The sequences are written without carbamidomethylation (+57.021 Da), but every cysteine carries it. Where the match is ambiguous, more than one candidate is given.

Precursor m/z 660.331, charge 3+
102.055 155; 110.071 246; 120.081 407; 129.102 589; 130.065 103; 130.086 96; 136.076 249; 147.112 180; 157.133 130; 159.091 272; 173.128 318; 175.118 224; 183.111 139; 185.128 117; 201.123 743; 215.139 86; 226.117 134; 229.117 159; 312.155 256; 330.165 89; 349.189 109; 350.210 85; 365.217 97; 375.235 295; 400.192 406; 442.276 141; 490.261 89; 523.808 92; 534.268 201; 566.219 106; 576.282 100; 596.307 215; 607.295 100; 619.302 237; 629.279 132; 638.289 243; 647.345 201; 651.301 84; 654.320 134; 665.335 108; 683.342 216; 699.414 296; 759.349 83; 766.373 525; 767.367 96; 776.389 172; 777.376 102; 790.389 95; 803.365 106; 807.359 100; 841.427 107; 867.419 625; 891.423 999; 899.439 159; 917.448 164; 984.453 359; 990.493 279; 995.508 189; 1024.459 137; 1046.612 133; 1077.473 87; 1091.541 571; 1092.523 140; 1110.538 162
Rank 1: RQDPVSWDKTFEDISR
P(correct): 0.90
Molecular formula: C86H131N25O29; Calculated mass: 1977.9545 Da; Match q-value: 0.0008; Protein: Sucrase-isomaltase, intestinal (Mgam, A0A571BF69); Observed mass: 1977.971 Da; Residues the ladder does not order: R1-D3, P4-V5, I14-S15
Fragment matches: 102.055 is Imm-E, 120.081 is Imm-F, 159.091 is Imm-W, 175.118 is y1, 312.155 is int. DPV, 375.235 is y3, 400.192 is b3, 490.261 is y4, 596.307 is b5, 607.295 is b10++, 619.302 is y5, 654.320 is precursor-H2O+++, 665.335 is b6-H2O, 683.342 is b6, 766.373 is y6, 790.389 is y13++, 867.419 is y7, 984.453 is b8, 995.508 is y8, 1092.523 is y9-H2O, 1110.538 is y9

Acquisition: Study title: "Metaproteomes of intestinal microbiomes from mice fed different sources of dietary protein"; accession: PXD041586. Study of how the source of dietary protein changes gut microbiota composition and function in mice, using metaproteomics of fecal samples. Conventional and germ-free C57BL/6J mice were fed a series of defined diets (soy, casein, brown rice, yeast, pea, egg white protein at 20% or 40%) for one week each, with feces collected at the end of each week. Sample conditions: strain: C57BL/6J; material: feces; treatment: 20% casein protein diet. Protease for the digest: trypsin. Instrument: Q Exactive HF, HCD.